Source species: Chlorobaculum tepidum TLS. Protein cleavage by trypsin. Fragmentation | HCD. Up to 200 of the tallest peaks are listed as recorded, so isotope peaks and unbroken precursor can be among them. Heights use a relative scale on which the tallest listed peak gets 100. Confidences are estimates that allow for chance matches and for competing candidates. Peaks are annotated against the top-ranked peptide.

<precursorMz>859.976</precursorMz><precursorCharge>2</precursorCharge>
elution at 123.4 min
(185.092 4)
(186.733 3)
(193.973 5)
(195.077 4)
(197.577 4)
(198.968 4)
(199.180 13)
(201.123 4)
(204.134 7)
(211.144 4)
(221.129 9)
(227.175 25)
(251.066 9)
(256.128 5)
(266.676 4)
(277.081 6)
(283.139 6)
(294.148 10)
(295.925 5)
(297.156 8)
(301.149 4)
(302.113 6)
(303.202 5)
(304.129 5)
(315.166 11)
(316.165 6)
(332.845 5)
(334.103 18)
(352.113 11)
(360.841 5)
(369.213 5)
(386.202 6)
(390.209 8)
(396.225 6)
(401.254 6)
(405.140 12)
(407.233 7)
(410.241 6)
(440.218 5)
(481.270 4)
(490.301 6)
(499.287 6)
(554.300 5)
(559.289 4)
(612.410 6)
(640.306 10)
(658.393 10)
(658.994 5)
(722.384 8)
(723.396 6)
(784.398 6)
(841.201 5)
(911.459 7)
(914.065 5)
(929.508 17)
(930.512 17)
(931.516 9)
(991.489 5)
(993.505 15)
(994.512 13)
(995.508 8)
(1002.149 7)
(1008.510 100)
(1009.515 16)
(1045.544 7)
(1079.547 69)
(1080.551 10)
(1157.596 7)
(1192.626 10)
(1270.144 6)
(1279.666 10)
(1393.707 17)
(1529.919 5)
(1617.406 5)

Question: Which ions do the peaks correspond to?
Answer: 640.306 -> y6, 911.459 -> y9 +GTI, 1008.510 -> y10 +P, 1079.547 -> y11 +A, 1192.626 -> y12 +I, 1279.666 -> y13 +S, 1393.707 -> y14 +N, 227.175 -> b2 +IL, 991.489 -> y10-NH3, 199.180 -> a2, 256.128 -> int PGT, 283.139 -> int VNS-H2O, 297.156 -> int NSI-H2O, 301.149 -> int VNS, 315.166 -> int NSI, 369.213 -> int SIAP, 386.202 -> int NSIA, 1009.515 -> y10 13C, 1080.551 -> y11 13C

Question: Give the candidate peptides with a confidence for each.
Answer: ILVNSIAPGTISAYSGR, 98%

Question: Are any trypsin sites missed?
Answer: No missed sites.

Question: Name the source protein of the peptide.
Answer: 3-oxoacyl-(Acyl-carrier-protein) reductase, putative (CT1766, Q8KBM0), residues 179 to 195.

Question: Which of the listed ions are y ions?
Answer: y6, y9, y10, y11, y12, y13 and y14.

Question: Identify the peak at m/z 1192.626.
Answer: The m/z 1192.626 peak is y12, meaning the last 12 residues (IAPGTISAYSGR), charge 1+.